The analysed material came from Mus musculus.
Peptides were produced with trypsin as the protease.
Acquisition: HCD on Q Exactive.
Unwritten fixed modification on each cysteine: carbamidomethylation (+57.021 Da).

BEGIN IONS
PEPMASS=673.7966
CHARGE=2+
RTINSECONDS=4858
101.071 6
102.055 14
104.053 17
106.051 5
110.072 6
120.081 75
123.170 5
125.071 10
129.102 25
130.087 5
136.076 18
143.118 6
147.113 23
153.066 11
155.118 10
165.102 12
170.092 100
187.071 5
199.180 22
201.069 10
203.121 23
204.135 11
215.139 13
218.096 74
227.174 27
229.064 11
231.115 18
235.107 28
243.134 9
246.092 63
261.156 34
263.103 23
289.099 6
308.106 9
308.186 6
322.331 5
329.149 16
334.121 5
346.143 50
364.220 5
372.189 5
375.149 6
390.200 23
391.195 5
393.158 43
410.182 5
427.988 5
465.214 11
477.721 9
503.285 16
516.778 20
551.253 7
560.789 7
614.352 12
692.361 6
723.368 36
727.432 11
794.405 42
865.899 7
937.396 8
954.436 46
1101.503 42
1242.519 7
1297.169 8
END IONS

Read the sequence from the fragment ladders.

The precursor ion (m/z 673.7966, charge 2+) has a neutral mass of 1345.579 Da.

Stepping through the y ions from the C-terminus, beginning from water plus a proton (19.018):
y1 147.113: +128.095 = K
y2 204.135: +57.022 = G
y3 261.156: +57.021 = G
y4 390.200: +129.044 = E
y5 503.285: +113.085 = L/I
y7 723.368: +220.083 = maybe G + Y; order not shown
y8 794.405: +71.037 = A
y9 954.436: +160.031 = C(+57.02)
y10 1101.503: +147.067 = F
Taking the last y ion from MH+ leaves 245.08 = maybe M + N; order not shown

Stepping through the b ions from the N-terminus, beginning from a proton (1.007):
b2 246.092: +245.085 = maybe M + N; order not shown
b3 393.158: +147.066 = F

From these steps alone: [245.085 Da]FCA[220.083 Da]LEGGK. Each L may be isoleucine.

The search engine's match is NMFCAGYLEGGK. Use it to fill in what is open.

245.085: NM, 245.083 by calculation
220.083: GY, 220.085 by calculation
Total: 1345.579 Da calculated, 1345.579 Da from the precursor.

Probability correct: 0.99
Fragment ions:
| m/z | ion |
|---|---|
| 102.06 | imm(E) |
| 104.05 | imm(M) |
| 120.08 | imm(F) |
| 129.10 | y1-H2O |
| 130.09 | y1-NH3 |
| 136.08 | imm(Y) |
| 147.11 | y1 |
| 187.07 | internal EG |
| 204.14 | y2 |
| 215.14 | internal LE-CO |
| 218.10 | a2 |
| 229.06 | b2-NH3 |
| 243.13 | internal LE |
| 246.09 | b2 |
| 261.16 | y3 |
| 308.11 | internal FC |
| 372.19 | y4-H2O |
| 375.15 | b3-H2O |
| 390.20 | y4 |
| 393.16 | b3 |
| 477.72 | y9(2+) |
| 503.29 | y5 |
| 551.25 | y10(2+) |
| 723.37 | y7 |
| 794.41 | y8 |
| 954.44 | y9 |
| 1101.50 | y10 |